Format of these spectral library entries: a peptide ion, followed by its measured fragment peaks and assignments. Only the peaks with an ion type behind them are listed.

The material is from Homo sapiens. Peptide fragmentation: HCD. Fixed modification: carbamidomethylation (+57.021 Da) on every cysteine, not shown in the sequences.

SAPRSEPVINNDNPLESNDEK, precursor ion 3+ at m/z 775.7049
258.144   5% (y2-H2O)
276.156   12% (y2)
344.122   7% (internal NND)
412.716   5% (b8²⁺)
457.205   7% (internal INND)
466.223   23% (y8²⁺)
505.226   13% (y4)
592.256   34% (y5)
628.303   33% (b6)
632.298   15% (b12-NH3²⁺)
656.286   11% (internal PLESND)
666.362   6% (internal PRSEPV)
703.295   14% (y6-H2O)
721.303   37% (y6)
824.427   100% (b8)
834.380   21% (y7)
909.515   17% (a9)
931.437   97% (y8)
937.509   60% (b9)
1045.477   31% (y9)
1051.550   17% (b10)
1160.513   18% (y10)
1263.597   6% (b12-NH3)
1274.542   7% (y11)
1280.620   19% (b12)
1371.572   11% (y12-NH3)
1377.624   7% (b13-NH3)
1378.632   7% (b13-NH3+i)
1388.604   13% (y12)
1394.666   12% (b13)
1395.673   17% (b13+i)
How sure: confident, 99%